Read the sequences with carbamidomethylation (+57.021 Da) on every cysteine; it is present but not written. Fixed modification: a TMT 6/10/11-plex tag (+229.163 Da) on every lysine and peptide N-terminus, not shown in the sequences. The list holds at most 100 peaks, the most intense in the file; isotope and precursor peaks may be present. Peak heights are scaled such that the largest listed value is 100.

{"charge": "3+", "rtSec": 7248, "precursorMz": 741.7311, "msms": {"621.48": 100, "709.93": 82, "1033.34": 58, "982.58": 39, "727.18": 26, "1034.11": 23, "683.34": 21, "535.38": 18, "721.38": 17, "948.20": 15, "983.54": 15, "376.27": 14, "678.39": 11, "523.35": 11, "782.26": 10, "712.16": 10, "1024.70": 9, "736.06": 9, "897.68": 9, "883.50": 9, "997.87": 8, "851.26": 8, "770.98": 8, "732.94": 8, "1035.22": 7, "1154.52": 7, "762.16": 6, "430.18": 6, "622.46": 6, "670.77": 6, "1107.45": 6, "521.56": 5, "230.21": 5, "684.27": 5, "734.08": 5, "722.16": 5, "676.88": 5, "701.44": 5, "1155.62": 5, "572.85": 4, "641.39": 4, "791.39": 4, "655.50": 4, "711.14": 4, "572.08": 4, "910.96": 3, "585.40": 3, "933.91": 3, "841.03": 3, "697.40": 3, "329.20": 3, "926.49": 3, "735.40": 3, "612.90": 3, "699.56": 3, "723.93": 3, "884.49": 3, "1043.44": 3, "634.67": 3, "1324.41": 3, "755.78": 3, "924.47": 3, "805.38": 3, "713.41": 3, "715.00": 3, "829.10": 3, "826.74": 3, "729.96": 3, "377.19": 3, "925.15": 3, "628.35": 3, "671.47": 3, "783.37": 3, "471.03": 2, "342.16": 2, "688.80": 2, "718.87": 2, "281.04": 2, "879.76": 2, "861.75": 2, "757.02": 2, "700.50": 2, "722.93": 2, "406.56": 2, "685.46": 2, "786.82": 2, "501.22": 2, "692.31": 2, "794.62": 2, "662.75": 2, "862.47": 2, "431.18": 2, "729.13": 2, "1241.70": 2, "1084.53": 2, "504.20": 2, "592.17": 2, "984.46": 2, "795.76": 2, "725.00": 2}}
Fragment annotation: 376.27 (y1 +K), 523.35 (y2 +F), 683.34 (y3 +C), 782.26 (y4 +V), 883.50 (y5 +T), 982.58 (y6 +V), 1154.52 (y8 +GD), 897.68 (y13 2+), 948.20 (y14 2+ +T), 329.20 (b1 +V), 655.50 (b4 +TPQ), 535.38 (b7 2+ +REE), 1241.70 (b9 +GD), 621.48 (b9 2+), 721.38 (b11 2+ +VT), 770.98 (b12 2+ +V), 851.26 (b13 2+ +C), 924.47 (b14 2+ +F), 736.06 (prec-H2O 3+), 377.19 (y1 13C), 684.27 (y3 13C), 783.37 (y4 13C), 884.49 (y5 13C), 983.54 (y6 13C), 1155.62 (y8 13C)
Interpretation: VTPQREEGDVTVCFK
Probability correct: 99%
Molecular formula: C91[13C]8H161N23[15N]2O30S | Precursor error: -2.5 ppm | Intensity explained: 43% | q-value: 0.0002 | Protein: Dynactin subunit 4 (Dctn4, Q9QUR2) | Observed mass: 2222.171 Da | Stretches of unproven order: P3-Q4, R5-E7, G8-D9

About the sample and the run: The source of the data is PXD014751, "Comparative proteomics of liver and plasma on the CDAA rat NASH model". organism=Rattus norvegicus. Sample details: strain: Han Wistar (RjHan:WI); time: 12 weeks on diet; diet: CDAA and CSAA animals mixed in one TMT plex. Proteolysis was carried out with trypsin. Measured on Orbitrap Fusion Lumos (CID). Low-resolution MS/MS; allow 0.5 m/z on fragment masses.